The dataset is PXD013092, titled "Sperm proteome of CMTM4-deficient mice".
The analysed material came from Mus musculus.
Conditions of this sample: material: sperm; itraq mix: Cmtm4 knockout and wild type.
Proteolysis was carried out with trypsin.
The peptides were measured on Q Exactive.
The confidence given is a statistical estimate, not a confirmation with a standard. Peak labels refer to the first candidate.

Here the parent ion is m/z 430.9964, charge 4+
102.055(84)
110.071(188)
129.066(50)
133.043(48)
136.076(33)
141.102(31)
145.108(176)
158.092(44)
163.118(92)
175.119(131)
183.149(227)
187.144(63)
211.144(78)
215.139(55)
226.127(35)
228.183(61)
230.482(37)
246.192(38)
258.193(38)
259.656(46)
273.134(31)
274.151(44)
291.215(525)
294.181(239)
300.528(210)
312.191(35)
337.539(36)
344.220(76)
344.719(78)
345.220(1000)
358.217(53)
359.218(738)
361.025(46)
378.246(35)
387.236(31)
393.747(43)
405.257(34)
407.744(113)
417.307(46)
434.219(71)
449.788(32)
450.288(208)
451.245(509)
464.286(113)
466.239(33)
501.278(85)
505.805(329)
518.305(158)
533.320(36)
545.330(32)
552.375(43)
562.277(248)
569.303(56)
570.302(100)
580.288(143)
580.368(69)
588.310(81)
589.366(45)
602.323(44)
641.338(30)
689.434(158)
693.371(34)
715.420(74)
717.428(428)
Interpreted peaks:
291.215  y1
451.245  y2
226.127  y2^2
580.288  y3
693.371  y4
417.307  b1
580.368  b2
717.428  b3
359.218  b3^2
407.744  b4^2
464.286  b5^2
434.219  y2-17
562.277  y3-18
505.805  b6-18^2
552.375  a2
689.434  a3
183.149  int(PL-28)
187.144  int(LT-28)
211.144  int(PL)
215.139  int(LT)
294.181  int(PLT-18)
312.191  int(PLT)
102.055  E immonium
110.071  H immonium
133.043  C(cam) immonium
136.076  Y immonium
145.108  cleaved tag
Proposed peptide: (itraq4)-K(itraq4)YHPLTLEC(cam)K(itraq4), good
Elemental formula: C70[13C]9H129N18[15N]3O19S | Share of listed intensity explained: 59% | Backbone bonds with an ion: 9 of 9 | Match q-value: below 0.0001 | Protein match: Sperm-associated microtubule inner protein 5 (Spmip5, Q9CQT6) | Organism: Mus musculus | Residues the ladder does not order: none